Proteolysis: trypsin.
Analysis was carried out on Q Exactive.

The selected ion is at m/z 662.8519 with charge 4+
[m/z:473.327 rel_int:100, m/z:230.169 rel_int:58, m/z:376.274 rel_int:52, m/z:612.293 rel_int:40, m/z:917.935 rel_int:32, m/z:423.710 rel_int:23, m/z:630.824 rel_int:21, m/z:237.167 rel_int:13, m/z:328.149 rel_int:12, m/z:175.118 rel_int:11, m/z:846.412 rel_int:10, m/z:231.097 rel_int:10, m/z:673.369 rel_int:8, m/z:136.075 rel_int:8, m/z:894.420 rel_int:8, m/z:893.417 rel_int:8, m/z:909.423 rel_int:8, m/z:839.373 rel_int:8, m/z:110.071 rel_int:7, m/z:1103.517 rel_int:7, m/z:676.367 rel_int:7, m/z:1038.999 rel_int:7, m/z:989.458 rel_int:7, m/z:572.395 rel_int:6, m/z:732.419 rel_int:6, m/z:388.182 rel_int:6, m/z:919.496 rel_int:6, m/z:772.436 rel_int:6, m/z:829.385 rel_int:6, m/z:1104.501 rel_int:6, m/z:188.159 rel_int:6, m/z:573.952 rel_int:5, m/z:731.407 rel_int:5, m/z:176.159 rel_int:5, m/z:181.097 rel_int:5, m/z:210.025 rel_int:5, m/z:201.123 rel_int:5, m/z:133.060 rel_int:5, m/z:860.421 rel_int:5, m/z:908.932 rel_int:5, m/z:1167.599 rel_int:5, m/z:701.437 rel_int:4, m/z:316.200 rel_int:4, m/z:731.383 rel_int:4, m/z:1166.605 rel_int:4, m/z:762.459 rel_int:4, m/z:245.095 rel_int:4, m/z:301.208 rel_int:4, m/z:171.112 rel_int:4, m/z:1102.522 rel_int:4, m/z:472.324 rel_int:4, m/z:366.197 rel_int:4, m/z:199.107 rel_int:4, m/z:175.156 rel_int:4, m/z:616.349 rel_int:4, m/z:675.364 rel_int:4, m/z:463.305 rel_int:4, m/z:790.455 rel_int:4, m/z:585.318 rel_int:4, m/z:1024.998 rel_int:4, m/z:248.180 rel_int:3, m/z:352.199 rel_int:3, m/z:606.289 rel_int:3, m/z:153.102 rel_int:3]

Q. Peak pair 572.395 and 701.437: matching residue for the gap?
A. Delta = 129.042; match: glutamate (E) (residue mass 129.043).

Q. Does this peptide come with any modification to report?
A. Yep: a TMT 6/10/11-plex tag on the N-terminus, a TMT 6/10/11-plex tag on K8 and a TMT 6/10/11-plex tag on K16.

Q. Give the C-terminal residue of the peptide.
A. Lysine [K].

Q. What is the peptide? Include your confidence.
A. [+229.1629]-RSEEDEEK[+229.1629]EEDIEVPK[+229.1629]
ID confidence: near certain

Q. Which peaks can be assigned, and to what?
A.
230.169,tag ion
237.167,y_2++
366.197,b_4++
376.274,y_1
423.710,b_5++
473.327,y_2
572.395,y_3
573.952,b_10+++
585.318,b_3-NH3
612.293,b_11+++
616.349,internal EEK[+229.1629]
701.437,y_4
731.383,b_4
829.385,b_5-NH3
846.412,b_5
860.421,b_10++
908.932,b_11-H2O++
909.423,b_11-NH3++
917.935,b_11++
1038.999,b_13++
1104.501,b_7

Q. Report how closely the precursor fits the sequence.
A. The calculated m/z equals 662.8522; accordingly, the error equals -0.5 ppm.

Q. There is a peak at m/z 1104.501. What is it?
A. mz=1104.501; ion=b_7; description=the first 7 residues (RSEEDEE), charge 1+

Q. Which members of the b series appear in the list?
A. b4, b5, b7, b10, b11 and b13.